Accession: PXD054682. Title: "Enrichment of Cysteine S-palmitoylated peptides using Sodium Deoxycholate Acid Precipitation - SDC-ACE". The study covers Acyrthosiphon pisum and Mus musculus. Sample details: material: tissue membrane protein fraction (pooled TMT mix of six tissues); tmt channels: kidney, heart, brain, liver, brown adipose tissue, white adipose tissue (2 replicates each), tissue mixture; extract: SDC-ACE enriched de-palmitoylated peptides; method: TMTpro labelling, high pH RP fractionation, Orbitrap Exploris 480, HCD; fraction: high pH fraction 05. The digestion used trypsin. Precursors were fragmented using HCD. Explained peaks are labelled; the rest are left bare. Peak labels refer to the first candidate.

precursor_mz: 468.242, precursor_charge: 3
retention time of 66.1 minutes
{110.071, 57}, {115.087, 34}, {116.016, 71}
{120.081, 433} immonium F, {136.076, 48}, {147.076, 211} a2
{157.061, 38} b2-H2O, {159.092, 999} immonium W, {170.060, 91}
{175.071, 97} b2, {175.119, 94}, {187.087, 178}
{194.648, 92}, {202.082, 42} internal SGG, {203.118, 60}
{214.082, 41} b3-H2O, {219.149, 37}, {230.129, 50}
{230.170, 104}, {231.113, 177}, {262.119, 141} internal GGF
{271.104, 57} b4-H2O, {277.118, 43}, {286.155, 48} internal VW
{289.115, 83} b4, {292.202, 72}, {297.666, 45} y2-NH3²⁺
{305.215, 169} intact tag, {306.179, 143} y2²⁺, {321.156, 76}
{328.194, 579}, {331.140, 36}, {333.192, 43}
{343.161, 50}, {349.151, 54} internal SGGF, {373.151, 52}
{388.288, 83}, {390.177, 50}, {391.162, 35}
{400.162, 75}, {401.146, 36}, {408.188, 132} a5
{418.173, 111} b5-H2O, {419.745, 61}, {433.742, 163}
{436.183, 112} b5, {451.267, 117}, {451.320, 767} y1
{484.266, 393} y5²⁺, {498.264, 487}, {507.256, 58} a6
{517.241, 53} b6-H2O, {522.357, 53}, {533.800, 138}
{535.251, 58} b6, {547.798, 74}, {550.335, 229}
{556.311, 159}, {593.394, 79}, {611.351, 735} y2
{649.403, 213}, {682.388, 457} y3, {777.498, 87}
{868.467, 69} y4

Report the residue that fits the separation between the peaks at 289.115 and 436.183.
The peaks are 147.068 apart, matching phenylalanine (F) with residue mass 147.068.

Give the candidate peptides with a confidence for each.
SSGGFVWAC[Carbamidomethyl]K[TMTpro] (confidence 0.99)

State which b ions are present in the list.
b2, b4, b5 and b6.

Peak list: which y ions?
y1, y2, y3, y4 and y5.

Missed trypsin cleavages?
Missed sites: 0.

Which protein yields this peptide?
Isocitrate dehydrogenase [NADP], mitochondrial (Idh2, P54071, Mus musculus), residues 300 to 309.